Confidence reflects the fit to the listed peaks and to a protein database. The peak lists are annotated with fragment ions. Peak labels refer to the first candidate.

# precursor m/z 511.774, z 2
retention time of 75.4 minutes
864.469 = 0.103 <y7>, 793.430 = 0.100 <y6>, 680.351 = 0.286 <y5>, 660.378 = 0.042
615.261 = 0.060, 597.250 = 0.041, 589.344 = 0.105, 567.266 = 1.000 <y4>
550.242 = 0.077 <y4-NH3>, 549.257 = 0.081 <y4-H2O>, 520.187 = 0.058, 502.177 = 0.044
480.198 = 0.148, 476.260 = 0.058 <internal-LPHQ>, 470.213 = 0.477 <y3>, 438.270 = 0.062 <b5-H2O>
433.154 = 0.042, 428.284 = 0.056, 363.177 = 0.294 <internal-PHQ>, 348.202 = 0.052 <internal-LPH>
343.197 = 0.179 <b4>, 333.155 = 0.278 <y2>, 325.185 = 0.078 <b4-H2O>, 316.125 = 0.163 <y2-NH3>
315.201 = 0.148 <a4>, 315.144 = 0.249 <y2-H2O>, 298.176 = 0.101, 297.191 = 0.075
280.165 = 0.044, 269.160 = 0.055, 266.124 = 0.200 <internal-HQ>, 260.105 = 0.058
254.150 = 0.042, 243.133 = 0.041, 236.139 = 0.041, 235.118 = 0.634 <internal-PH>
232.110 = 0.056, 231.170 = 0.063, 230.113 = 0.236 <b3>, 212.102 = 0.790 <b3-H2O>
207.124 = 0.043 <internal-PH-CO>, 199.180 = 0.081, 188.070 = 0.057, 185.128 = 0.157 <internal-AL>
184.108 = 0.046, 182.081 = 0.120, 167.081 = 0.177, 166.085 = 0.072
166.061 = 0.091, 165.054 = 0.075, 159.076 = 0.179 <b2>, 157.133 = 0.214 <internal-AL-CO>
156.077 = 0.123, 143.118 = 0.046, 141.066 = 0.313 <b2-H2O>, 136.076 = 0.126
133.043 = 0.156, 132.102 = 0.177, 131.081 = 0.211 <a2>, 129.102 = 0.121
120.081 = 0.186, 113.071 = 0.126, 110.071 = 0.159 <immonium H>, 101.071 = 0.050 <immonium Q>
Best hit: GTALLPHQW [confident, 99%]
Chemical formula: C48H71N13O12
Protein match: Acyl-coenzyme A thioesterase 8 (ACOT8, O14734)
Protein positions: 237-245

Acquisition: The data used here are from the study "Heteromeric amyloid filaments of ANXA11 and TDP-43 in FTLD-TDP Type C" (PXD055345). The biological source of the sample is Homo sapiens. Experimental condition: material: prefrontal cortex, sarkosyl-insoluble filament extract; clinical group: FTLD-TDP type C; extract: sarkosyl-insoluble, chymotrypsin digest; fraction: 1. enzyme=chymotrypsin. Which instrument and fragmentation? Q Exactive Plus and HCD.